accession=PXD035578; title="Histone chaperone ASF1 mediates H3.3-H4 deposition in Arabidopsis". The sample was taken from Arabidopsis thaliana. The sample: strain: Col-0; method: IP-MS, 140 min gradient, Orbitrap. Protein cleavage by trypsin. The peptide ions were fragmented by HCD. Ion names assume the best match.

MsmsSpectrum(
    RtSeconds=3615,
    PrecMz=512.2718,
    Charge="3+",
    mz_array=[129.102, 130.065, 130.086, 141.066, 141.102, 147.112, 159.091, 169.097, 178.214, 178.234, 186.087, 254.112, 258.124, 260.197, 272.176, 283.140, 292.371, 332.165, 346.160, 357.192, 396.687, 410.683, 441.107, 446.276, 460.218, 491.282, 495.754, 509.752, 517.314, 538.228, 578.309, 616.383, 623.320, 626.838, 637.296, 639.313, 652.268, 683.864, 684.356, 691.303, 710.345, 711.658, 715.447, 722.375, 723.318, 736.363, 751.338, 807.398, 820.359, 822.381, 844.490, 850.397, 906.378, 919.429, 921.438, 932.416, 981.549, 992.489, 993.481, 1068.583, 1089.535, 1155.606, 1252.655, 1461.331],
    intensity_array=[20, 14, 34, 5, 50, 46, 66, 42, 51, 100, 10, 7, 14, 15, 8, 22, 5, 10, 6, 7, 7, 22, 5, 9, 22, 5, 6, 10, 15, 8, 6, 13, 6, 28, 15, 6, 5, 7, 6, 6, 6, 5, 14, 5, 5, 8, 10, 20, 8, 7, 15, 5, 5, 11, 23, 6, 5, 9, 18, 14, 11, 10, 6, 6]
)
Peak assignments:
147.11 y1 +K
260.20 y2 +I
446.28 y3 +W
517.31 y4 +A
616.38 y5 +V
715.45 y6 +V
844.49 y7 +E
981.55 y8 +H
491.28 y8^2
1068.58 y9 +S
1155.61 y10 +S
578.31 y10^2
1252.66 y11 +P
626.84 y11^2
683.86 y12^2 +N
169.10 b2 +PA
283.14 b3 +N
346.16 b7^2
820.36 b8 +E
410.68 b8^2
919.43 b9 +V
460.22 b9^2
509.75 b10^2 +V
1089.54 b11 +A
129.10 y1-H2O
130.09 y1-NH3
141.10 a2
186.09 int AN
258.12 int AW
357.19 int VAW
538.23 int PSSHE
637.30 int PSSHEV
159.09 immonium W
Possible identities: {"PANPSSHEVVAWIK": "99%"}
PTMs: none
Formula: C70H107N19O20
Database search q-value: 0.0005
Stretches of unproven order: P1-A2